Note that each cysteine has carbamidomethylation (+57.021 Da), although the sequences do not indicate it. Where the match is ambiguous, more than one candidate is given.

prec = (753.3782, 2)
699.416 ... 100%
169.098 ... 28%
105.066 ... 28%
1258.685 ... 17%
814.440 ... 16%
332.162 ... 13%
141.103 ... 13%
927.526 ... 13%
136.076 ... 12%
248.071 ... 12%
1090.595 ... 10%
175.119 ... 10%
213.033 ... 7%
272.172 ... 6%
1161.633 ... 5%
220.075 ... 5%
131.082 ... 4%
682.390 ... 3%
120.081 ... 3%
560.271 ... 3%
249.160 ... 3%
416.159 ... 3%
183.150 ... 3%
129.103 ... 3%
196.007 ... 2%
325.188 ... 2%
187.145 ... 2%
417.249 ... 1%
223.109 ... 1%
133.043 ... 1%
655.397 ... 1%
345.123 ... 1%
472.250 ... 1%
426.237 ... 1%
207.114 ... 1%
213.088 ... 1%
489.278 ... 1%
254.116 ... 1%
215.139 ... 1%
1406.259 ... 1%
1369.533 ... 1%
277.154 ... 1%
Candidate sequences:
1. SCPAYIDPINTVR - 0.99
Mods: only the fixed ones
Calculated monoisotopic mass: 1504.7344 Da
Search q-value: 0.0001
Interpreted peaks: 133.043 is imm C(cam), 136.076 is imm Y, 141.103 is internal-PA-28, 169.098 is internal-PA, 175.119 is y1, 213.088 is internal-DP, 220.075 is a2, 248.071 is b2, 249.160 is internal-YI-28, 277.154 is internal-YI, 325.188 is internal-PIN, 332.162 is internal-PAY, 345.123 is b3, 416.159 is b4, 426.237 is internal-PINT, 472.250 is y4-17, 489.278 is y4, 560.271 is internal-PAYID, 682.390 is y6-17, 699.416 is y6, 814.440 is y7, 927.526 is y8, 1090.595 is y9, 1161.633 is y10, 1258.685 is y11

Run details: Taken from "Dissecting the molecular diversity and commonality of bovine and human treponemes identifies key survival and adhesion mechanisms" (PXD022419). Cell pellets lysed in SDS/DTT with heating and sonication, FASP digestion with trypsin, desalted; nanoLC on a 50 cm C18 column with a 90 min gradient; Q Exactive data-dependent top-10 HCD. Recorded for this sample: organism: Treponema sp. T19; material: cell pellet. Proteolysis was carried out with trypsin. MS used: Q Exactive.